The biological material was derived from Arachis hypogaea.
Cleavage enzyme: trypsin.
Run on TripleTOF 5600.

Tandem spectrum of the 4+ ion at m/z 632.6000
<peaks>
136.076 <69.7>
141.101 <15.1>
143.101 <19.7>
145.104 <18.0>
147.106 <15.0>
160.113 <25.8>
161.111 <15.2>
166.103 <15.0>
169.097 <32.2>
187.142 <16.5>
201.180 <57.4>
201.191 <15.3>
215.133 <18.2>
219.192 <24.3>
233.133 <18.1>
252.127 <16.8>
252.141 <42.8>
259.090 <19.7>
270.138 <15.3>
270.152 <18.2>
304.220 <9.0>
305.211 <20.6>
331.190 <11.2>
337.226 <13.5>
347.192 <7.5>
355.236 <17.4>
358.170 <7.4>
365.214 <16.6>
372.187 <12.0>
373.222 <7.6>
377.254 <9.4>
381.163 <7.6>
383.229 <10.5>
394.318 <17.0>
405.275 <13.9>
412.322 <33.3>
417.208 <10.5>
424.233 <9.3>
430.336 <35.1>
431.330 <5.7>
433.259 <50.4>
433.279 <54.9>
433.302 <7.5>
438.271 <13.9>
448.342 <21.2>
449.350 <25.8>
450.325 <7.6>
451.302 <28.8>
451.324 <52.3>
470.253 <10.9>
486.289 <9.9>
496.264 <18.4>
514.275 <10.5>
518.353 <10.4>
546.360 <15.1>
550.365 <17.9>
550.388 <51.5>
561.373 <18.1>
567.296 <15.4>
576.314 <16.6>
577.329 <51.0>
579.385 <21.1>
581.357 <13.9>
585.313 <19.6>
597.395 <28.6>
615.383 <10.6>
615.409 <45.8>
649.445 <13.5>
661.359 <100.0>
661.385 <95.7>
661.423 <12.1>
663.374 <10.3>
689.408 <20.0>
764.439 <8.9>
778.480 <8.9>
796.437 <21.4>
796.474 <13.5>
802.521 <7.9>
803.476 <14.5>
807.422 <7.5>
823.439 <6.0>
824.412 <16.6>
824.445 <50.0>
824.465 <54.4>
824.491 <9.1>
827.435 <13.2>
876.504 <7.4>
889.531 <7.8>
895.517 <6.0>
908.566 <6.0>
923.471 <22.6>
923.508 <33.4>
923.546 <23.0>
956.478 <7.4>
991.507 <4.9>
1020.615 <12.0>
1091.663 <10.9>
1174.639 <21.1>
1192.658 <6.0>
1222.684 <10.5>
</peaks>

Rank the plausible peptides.
(+304.21)-QLDYVPATIMALEEVVK(+304.21)
Assignment confidence: 99%
Next best: none

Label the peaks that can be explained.
661.385 -> b3, 136.076 -> imm(Y), 433.279 -> b1, 451.324 -> y1, 550.388 -> y2, 824.445 -> b4, 923.508 -> b5, 1174.639 -> b8-H2O, 305.211 -> cleaved tag, 546.360 -> b2, 405.275 -> a1, 649.445 -> y3, 1020.615 -> y6, 1091.663 -> y7, 383.229 -> int. PATI, 1222.684 -> y8, 518.353 -> a2, 889.531 -> y5-H2O, 807.422 -> b4-NH3, 895.517 -> a5, 1192.658 -> b8

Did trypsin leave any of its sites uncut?
No missed cleavages.

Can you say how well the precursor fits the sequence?
Theoretical m/z 632.6130; mass error -20.5 ppm.